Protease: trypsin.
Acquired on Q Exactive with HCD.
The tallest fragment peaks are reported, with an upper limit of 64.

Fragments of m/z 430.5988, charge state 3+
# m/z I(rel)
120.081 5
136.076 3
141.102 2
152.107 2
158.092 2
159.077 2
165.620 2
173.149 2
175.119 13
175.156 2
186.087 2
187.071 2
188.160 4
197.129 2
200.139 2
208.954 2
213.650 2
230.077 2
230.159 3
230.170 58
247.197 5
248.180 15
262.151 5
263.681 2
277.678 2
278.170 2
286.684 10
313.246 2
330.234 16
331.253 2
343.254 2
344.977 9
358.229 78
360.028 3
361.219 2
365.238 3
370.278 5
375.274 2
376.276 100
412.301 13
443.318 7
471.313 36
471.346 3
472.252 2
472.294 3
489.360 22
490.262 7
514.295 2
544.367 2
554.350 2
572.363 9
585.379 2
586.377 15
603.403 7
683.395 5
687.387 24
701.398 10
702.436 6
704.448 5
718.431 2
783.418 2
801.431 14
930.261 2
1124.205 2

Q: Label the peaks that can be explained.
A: 230.077 is int(DN) | 230.170 is cleaved tag | 330.234 is a1+ | 358.229 is b1+ | 376.276 is y1+ | 443.318 is a2+ | 471.313 is b2+ | 471.346 is y2-H2O+ | 489.360 is y2+ | 544.367 is a3+ | 554.350 is b3-H2O+ | 572.363 is b3+ | 586.377 is y3-NH3+ | 603.403 is y3+ | 687.387 is b4+ | 701.398 is y4-NH3+ | 718.431 is y4+ | 783.418 is b5-H2O+ | 801.431 is b5+

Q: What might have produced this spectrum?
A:
#1 (tmt)-QLTDNLK(tmt), 99%

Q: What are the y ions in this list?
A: y1, y2, y3 and y4.

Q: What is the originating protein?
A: CD109 antigen (CD109, Q6YHK3), residues 944 to 950.

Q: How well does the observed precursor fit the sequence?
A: Calculated m/z 430.5992 implies an error of -0.8 ppm.